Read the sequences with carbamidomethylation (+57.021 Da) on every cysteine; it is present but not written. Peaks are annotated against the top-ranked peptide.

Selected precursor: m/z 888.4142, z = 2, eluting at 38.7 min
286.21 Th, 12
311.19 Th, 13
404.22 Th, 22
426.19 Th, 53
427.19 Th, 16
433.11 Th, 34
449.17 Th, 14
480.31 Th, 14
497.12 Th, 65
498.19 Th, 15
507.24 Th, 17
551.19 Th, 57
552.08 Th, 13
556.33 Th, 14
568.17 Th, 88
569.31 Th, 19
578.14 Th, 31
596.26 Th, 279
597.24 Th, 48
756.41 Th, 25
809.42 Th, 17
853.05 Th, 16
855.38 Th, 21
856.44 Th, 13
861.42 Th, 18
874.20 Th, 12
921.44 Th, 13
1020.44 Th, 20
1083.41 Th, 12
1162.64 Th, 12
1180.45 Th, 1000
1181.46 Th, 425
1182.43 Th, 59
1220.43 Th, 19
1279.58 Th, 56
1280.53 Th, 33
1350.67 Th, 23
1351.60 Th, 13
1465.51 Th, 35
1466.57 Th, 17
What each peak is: y(6) (756.41) | y(7) +V (855.38) | y(10) +PDI (1180.45) | y(11) +V (1279.58) | y(12) +A (1350.67) | y(13) +D (1465.51) | b(3) +FYD (426.19) | b(4) +A (497.12) | b(5) +V (596.26) | b(8) +PDI (921.44) | b(9) +V (1020.44) | b(5)-H2O (578.14) | a(5) (568.17) | b(3) iso1 (427.19) | b(4) iso1 (498.19) | b(5) iso1 (597.24) | y(7) iso1 (856.44) | y(10) iso1 (1181.46) | y(11) iso1 (1280.53) | y(12) iso1 (1351.60) | y(13) iso1 (1466.57)
Proposed sequence: FYDAVPDIVAEYMDK
Confidence in the match: confident
Lower-ranked matches: n/a
Modified residues: none
Elemental formula: C82H118N16O26S
Share of listed intensity explained: 85%
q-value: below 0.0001
Protein: Pyruvate:ferredoxin oxidoreductase (nifJ, A0AAC9W427)
Precursor neutral mass: 1774.814 Da

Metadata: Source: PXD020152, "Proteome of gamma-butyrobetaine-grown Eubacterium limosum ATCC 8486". Taxonomy: Eubacterium limosum. Sample details: strain: ATCC 8486; genome: CP019962.1; material: cells; treatment: gamma-butyrobetaine as growth substrate; dose: 50 mM; medium: defined anaerobic low salt medium. Digestion was done with trypsin. Acquisition instrument: Orbitrap Fusion. Expect fragment mass errors of up to 0.5 m/z.